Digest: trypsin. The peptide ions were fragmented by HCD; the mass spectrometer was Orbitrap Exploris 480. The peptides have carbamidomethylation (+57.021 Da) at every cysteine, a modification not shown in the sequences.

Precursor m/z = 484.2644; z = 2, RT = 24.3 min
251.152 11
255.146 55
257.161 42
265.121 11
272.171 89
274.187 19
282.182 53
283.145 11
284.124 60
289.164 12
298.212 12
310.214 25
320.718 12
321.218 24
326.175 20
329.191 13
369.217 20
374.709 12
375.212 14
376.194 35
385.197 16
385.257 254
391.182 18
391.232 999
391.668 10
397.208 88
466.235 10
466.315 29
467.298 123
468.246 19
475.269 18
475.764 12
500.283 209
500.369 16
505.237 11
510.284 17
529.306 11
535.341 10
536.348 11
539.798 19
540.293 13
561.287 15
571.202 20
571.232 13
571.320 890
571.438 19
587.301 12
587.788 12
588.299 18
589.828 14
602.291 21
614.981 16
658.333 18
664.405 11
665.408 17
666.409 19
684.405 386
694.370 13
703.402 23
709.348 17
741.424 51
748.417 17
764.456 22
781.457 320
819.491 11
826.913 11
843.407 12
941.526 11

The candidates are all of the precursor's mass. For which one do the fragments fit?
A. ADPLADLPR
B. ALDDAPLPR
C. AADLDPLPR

Pick A, ADPLADLPR.

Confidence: 0.99
Fragment assignments:
y7^2 391.232
y5 571.320
y6 684.405
y7 781.457
y3 385.257
y4 500.283
y2 272.171
b4 397.208
b3 284.124
y2-NH3 255.146
PLA internal 282.182
b5 468.246